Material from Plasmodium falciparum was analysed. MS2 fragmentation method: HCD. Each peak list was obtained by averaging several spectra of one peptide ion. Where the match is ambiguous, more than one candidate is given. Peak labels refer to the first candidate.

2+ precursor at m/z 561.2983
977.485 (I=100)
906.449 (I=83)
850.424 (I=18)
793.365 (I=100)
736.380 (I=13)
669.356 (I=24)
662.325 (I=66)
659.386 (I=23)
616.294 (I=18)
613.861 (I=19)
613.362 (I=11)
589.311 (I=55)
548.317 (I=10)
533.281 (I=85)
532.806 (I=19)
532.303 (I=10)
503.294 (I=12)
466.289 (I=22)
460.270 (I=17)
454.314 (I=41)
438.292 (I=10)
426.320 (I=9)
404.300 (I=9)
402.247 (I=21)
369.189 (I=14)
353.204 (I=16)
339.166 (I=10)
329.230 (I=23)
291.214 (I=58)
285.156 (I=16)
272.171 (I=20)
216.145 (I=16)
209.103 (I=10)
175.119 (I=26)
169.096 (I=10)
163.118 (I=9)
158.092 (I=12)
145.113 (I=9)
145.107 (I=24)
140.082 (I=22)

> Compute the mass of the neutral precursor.
Mass (neutral) 1120.582 Da, computed as (m/z − 1.00728) × 2.

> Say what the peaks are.
tag ion at 145.107, y1-NH3 at 158.092, y1 at 175.119, b1 at 216.145, y2 at 272.171, b2 at 329.230, y3-NH3 at 369.189, b3 at 460.270, y4 at 533.281, b4 at 589.311, y5 at 662.325, b5 at 736.380, y6 at 793.365, b6 at 850.424, y7 at 906.449

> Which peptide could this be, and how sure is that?
(+144.10)-AIMEFNPR (very high, 99%)

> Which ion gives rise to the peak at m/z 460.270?
The ion at m/z 460.270 is b3, corresponding to the first 3 residues (AIM), charge 1+.

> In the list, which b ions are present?
b1, b2, b3, b4, b5 and b6.